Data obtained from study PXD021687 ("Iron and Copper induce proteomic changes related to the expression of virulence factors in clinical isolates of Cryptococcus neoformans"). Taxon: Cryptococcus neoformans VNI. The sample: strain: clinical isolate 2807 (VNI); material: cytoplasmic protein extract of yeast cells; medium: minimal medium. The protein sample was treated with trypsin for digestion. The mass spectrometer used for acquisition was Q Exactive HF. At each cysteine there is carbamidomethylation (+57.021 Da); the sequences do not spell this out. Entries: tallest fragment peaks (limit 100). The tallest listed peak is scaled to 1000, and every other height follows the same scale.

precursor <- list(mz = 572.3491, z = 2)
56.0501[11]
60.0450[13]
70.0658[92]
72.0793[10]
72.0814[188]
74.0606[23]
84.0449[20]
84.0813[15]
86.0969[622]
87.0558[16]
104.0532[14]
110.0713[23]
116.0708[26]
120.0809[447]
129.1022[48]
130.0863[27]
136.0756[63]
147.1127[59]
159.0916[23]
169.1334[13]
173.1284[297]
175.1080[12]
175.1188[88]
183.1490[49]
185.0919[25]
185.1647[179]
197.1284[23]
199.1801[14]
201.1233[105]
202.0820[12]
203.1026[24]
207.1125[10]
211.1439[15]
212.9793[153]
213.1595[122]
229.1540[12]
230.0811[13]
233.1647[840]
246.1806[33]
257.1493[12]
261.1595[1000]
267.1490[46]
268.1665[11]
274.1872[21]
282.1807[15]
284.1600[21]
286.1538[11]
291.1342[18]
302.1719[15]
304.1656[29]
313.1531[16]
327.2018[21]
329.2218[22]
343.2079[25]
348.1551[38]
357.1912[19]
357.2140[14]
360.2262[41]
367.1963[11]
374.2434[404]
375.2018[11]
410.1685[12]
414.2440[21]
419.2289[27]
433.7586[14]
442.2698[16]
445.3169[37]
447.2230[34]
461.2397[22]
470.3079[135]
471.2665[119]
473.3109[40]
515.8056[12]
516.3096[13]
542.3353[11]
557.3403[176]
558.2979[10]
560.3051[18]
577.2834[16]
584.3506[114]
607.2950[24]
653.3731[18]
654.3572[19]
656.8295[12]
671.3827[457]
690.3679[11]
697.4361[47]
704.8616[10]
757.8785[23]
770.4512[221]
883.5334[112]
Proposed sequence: LFLVNSPVVR
Estimated probability: 0.99
Modified residues: none
Share of listed intensity explained: 74%
Bonds covered: 8 of 9
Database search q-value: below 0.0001
Taxon: Cryptococcus neoformans
Measured neutral mass: 1142.684 Da
Labelled peaks:
m/z 175.1188: y1+
m/z 274.1872: y2+
m/z 470.3079: y4+
m/z 557.3403: y5+
m/z 671.3827: y6+
m/z 770.4512: y7+
m/z 883.5334: y8+
m/z 442.2698: y8++
m/z 515.8056: y9++
m/z 261.1595: b2+
m/z 374.2434: b3+
m/z 473.3109: b4+
m/z 653.3731: y6-H2O+
m/z 654.3572: y6-NH3+
m/z 433.7586: y8-NH3++
m/z 233.1647: a2+
m/z 445.3169: a4+
m/z 169.1334: internal-PV-CO
m/z 185.0919: internal-SP
m/z 185.1647: internal-LV-CO
m/z 197.1284: internal-PV
m/z 202.0820: internal-NS
m/z 213.1595: internal-LV
m/z 284.1600: internal-SPV
m/z 327.2018: internal-LVN
m/z 360.2262: internal-FLV
m/z 60.0450: imm S
m/z 70.0658: imm P
m/z 72.0814: imm V
m/z 86.0969: imm L/I
m/z 87.0558: imm N
m/z 120.0809: imm F
m/z 516.3096: y9++ isotope